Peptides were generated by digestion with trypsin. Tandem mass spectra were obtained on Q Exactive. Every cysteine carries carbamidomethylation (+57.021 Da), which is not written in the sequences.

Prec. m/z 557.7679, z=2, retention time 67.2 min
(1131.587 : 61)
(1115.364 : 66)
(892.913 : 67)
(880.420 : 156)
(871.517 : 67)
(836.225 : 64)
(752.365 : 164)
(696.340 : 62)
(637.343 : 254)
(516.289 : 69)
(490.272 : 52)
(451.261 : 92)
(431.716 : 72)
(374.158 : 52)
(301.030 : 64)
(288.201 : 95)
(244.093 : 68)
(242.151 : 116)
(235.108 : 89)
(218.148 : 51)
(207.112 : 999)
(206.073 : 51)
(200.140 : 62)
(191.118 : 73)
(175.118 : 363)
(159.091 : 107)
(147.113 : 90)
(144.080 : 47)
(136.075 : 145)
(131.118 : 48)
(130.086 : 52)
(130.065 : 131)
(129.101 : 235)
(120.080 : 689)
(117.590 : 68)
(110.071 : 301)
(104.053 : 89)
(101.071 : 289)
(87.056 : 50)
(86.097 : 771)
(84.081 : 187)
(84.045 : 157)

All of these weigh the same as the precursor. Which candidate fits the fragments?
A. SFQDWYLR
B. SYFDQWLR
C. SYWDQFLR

A, that is, SFQDWYLR.

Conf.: 99%
Ion assignments: 207.112: a2; 86.097: imm L/I; 120.080: imm F; 175.118: y1; 101.071: imm Q; 637.343: y4; 752.365: y5; 84.045: imm Q-NH3; 880.420: y6; 136.075: imm Y; 159.091: imm W; 288.201: y2; 451.261: y3; 235.108: b2; 431.716: y6-H2O++; 244.093: internal QD